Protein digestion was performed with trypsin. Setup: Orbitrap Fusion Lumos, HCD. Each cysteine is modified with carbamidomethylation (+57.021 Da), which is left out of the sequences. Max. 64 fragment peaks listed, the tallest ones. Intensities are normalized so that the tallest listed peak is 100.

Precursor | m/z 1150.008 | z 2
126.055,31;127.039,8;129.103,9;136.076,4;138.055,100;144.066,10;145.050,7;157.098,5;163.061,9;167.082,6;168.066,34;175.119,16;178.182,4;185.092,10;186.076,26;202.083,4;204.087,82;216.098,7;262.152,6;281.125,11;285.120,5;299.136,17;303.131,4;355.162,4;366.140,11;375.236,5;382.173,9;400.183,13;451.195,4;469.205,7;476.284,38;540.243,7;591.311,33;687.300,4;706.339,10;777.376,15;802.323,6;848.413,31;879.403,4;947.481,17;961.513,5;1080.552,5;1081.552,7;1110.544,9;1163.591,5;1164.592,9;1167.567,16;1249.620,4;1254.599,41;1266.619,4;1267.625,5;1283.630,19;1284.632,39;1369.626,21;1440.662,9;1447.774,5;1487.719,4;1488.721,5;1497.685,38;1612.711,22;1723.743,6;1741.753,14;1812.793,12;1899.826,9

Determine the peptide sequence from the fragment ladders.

The 2+ precursor ion, m/z 1150.008, has neutral mass 2298.001 Da.

y ladder, starting at 19.018 for water plus a proton, read from the C-terminus:
y1 175.119: +156.101 = R
y2 262.152: +87.033 = S
y3 375.236: +113.084 = L/I
y4 476.284: +101.048 = T
y5 591.311: +115.027 = D
y6 706.339: +115.028 = D
y7 777.376: +71.037 = A
y8 848.413: +71.037 = A
y9 947.481: +99.068 = V
y10 1110.544: +163.063 = Y
y11 1167.567: +57.023 = G
y12 1254.599: +87.032 = S
y13 1369.626: +115.027 = D
y14 1440.662: +71.036 = A
y15 1497.685: +57.023 = G
y16 1612.711: +115.026 = D
y17 1741.753: +129.042 = E
y18 1812.793: +71.040 = A
y19 1899.826: +87.033 = S
Gap from the last y ion to MH+: 399.18 = an unassigned stretch

b series, N-terminal end first, starting from the mass of a proton (1.007):
b2 185.092: +184.085 = possibly P + S (order not shown)
b3 299.136: +114.044 = N
b4 400.183: +101.047 = T
b ion 687.300: +287.117 = possibly T + W (order not shown)
b ion 802.323: +115.023 = D

These steps get as far as <184.085>NTSAEDGADSGYVAADDTLSR, leaving the gaps open. L stands for leucine or isoleucine, which have the same mass.

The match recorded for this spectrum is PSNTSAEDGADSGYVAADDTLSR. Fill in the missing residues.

184.085 Da is PS, whose residues add up to 184.085.
Its calculated mass is 2297.988 Da, and the precursor gives 2298.001.

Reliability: confident, 99%
Annotation:
- 136.08: immonium Y
- 157.10: a2
- 167.08: b2-18
- 175.12: y1
- 185.09: b2
- 202.08: int SN
- 216.10: int NT
- 262.15: y2
- 281.13: b3-18
- 285.12: int SNT-18
- 299.14: b3
- 303.13: int SNT
- 375.24: y3
- 382.17: b4-18
- 400.18: b4
- 469.21: b5-18
- 476.28: y4
- 540.24: b6-18
- 591.31: y5
- 687.30: b7
- 706.34: y6
- 777.38: y7
- 802.32: b8
- 848.41: y8
- 947.48: y9
- 1110.54: y10
- 1167.57: y11
- 1254.60: y12
- 1369.63: y13
- 1440.66: y14
- 1497.69: y15
- 1612.71: y16
- 1723.74: y17-18
- 1741.75: y17
- 1812.79: y18
- 1899.83: y19